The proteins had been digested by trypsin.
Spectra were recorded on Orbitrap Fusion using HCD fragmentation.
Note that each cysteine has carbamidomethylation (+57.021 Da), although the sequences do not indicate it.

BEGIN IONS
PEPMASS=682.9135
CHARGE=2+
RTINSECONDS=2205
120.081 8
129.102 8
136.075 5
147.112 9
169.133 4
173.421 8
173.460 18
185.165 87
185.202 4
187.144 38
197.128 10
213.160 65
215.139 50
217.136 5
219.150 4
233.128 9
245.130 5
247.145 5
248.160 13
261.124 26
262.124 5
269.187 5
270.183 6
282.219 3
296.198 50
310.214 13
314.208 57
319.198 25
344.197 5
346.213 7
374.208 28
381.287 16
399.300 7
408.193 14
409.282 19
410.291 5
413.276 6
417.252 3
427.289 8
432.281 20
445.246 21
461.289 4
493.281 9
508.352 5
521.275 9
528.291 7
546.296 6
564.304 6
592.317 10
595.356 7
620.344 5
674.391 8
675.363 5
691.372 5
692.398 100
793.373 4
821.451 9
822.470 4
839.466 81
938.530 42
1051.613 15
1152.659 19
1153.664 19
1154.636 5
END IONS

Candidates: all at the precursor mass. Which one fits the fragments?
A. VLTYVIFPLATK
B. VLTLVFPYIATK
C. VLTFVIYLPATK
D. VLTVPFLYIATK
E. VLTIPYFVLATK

Best fit: B
Totals of matched b and y ions: 8 for A, 12 for B, 8 for C, 10 for D and 10 for E.

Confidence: 99%
Matched peaks: 147.112: y1 +K, 248.160: y2 +T, 319.198: y3 +A, 432.281: y4 +I, 692.398: y6 +PY, 839.466: y7 +F, 938.530: y8 +V, 1051.613: y9 +L, 1152.659: y10 +T, 213.160: b2 +VL, 314.208: b3 +T, 427.289: b4 +L, 129.102: y1-H2O, 675.363: y6-NH3, 821.451: y7-H2O, 296.198: b3-H2O, 409.282: b4-H2O, 508.352: b5-H2O, 185.165: a2, 399.300: a4, 674.391: prec-NH3++, 187.144: internal LT-CO, 197.128: internal LT-H2O, 215.139: internal LT, 217.136: internal FP-CO, 219.150: internal VF-CO, 233.128: internal PY-CO, 245.130: internal FP, 247.145: internal VF, 261.124: internal PY, 344.197: internal VFP, 374.208: internal PYI, 408.193: internal FPY, 445.246: internal PYIA, 521.275: internal FPYI, 546.296: internal PYIAT, 120.081: imm. F, 136.075: imm. Y, 1153.664: y10 13C